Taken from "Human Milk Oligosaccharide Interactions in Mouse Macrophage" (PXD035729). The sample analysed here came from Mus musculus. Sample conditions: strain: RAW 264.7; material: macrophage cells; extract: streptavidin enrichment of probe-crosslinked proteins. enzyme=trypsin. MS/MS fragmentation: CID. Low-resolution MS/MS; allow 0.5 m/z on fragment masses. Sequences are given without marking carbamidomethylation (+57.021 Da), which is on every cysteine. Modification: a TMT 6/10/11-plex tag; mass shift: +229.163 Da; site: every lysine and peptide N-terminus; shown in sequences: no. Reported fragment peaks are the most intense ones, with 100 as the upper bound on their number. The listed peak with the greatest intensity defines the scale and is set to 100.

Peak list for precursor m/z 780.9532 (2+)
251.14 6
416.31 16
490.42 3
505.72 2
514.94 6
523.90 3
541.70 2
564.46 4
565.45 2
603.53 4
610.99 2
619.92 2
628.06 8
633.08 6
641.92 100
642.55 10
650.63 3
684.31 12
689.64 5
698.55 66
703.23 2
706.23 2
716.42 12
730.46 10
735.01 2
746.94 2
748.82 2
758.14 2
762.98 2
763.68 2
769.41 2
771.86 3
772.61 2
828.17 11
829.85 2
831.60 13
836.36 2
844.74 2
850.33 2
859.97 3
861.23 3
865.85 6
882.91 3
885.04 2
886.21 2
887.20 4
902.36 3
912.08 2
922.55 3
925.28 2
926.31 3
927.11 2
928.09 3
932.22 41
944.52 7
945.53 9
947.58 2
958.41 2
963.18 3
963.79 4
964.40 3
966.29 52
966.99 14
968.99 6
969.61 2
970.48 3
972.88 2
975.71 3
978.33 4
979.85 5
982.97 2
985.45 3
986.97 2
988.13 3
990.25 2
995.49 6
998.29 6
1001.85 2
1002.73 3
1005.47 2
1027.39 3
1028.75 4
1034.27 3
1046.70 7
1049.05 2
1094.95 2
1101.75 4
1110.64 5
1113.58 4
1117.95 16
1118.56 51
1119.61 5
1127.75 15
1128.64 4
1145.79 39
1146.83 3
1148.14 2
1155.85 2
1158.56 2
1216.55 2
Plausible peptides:
  FILLDNTVHLF - confident, 99%
Cleavages seen: 8 of 10
Protein's organism: Mus musculus
Observed mass: 1559.892 Da
Order not fixed by the main ion series: F1-I2, L10-F11
Fragment matches: 416.31 (y3), 730.46 (y6), 490.42 (b2), 603.53 (b3), 716.42 (b4), 831.60 (b5), 945.53 (b6), 1046.70 (b7), 1145.79 (b8), 641.92 (b9 2+), 698.55 (b4-H2O), 1028.75 (b7-H2O), 1127.75 (b8-H2O), 1146.83 (b8 13C)